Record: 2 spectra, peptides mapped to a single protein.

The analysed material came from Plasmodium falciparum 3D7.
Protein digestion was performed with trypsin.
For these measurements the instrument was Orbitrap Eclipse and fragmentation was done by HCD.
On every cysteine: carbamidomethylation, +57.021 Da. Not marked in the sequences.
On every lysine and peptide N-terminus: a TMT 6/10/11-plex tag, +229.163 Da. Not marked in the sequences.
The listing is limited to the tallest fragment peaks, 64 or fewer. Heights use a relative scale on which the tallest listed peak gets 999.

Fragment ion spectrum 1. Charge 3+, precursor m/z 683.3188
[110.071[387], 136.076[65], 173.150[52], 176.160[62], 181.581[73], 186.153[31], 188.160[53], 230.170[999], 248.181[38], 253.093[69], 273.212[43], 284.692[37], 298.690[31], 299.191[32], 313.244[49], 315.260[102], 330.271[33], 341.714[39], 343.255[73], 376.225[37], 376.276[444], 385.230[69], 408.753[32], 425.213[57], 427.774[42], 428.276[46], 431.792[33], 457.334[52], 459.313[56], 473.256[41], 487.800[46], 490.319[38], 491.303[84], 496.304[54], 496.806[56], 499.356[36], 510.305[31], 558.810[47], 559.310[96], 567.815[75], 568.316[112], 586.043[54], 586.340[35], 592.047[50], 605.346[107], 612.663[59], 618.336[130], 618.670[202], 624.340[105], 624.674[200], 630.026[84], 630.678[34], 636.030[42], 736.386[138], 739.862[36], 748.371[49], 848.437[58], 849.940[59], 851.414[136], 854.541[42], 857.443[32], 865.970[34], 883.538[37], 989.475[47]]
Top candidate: IRS[+79.9663]NS[+79.9663]LHDMNDK [confident, 99%]
What each peak is:
* 110.07 = immonium H
* 230.17 = tag ion
* 284.69 = b3-H3PO4²⁺
* 315.26 = a1
* 341.71 = b4-H3PO4²⁺
* 343.26 = b1
* 376.28 = y1
* 425.21 = b5-H3PO4²⁺
* 491.30 = y2
* 499.36 = b2
* 605.35 = y3
* 736.39 = y4
* 851.41 = y5

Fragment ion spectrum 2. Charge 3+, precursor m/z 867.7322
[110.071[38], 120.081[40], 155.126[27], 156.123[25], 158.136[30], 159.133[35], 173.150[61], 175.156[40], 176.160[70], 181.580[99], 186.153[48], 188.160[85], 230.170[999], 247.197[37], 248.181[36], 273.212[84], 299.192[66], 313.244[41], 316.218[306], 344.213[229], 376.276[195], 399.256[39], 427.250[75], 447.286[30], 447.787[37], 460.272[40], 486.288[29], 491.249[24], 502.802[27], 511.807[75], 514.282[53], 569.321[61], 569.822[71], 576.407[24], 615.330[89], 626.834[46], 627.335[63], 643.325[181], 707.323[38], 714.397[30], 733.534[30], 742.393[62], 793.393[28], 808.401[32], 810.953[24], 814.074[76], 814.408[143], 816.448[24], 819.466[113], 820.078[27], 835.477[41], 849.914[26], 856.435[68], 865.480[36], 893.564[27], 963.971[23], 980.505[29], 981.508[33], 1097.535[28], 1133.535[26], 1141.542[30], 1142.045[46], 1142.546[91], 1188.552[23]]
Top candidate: NM[+15.9949]SEVNFS[+79.9663]DDDECKK [fairly confident, 90%]; alternatively NM[+15.9949]S[+79.9663]EVNFSDDDECKK [doubtful, 5%]
These differ only in where the modification sits.
What each peak is for the leading candidate:
* 120.08 = immonium F
* 230.17 = tag ion
* 316.22 = a1
* 344.21 = b1
* 376.28 = y1
* 427.25 = b2-CH4SO
* 447.29 = y3²⁺
* 491.25 = b2
* 502.80 = y4-H2O²⁺
* 511.81 = y4²⁺
* 514.28 = b3-CH4SO
* 569.32 = y5²⁺
* 569.82 = y5²⁺+i
* 626.83 = y6²⁺
* 627.34 = y6²⁺+i
* 643.33 = b4-CH4SO
* 707.32 = b4
* 733.53 = y2
* 742.39 = b5-CH4SO
* 856.44 = b6-CH4SO
* 893.56 = y3

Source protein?
Putative histone-lysine N-methyltransferase 1 (SET1, C6KTD2).